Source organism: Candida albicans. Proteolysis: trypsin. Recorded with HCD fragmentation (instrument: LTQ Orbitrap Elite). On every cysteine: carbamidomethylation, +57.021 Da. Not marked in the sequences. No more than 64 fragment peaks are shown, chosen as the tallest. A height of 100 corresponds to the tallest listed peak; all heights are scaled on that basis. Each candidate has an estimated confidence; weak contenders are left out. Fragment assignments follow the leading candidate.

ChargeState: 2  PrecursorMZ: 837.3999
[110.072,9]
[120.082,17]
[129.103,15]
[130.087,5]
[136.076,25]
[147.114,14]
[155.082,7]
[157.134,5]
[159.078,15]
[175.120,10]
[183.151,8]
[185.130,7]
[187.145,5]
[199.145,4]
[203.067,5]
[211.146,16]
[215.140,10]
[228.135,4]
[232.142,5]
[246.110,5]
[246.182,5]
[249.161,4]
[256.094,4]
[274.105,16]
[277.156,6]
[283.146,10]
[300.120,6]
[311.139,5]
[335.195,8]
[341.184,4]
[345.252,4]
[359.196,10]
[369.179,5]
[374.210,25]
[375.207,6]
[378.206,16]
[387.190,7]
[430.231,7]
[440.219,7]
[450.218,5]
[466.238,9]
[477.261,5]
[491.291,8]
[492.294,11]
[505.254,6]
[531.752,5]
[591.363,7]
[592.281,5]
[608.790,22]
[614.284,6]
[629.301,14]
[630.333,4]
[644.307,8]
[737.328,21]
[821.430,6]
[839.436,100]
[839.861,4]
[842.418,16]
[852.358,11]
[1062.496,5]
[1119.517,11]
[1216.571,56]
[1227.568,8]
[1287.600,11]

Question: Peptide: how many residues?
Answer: It has 17 residues.

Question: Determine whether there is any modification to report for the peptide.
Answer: Yes. Mods: deamidation on N2.

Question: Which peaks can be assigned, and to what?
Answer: y(1) +R 175.120 | y(4) +GMS 450.218 | y(7) +GTE 737.328 | y(8) +D 852.358 | y(10) +PI 1062.496 | y(10)²⁺ 531.752 | y(11) +G 1119.517 | y(12) +P 1216.571 | y(12)²⁺ 608.790 | y(13) +A 1287.600 | y(13)²⁺ 644.307 | b(2) +SN[Deamidated] 203.067 | b(3) +A 274.105 | b(4) +I 387.190 | b(3)-H2O 256.094 | b(4)-H2O 369.179 | b(5)-H2O 440.219 | a(3) 246.110 | a(4) 359.196

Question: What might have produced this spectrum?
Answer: SN[Deamidated]AIAPGPIDGTEGMSR (confidence 98%)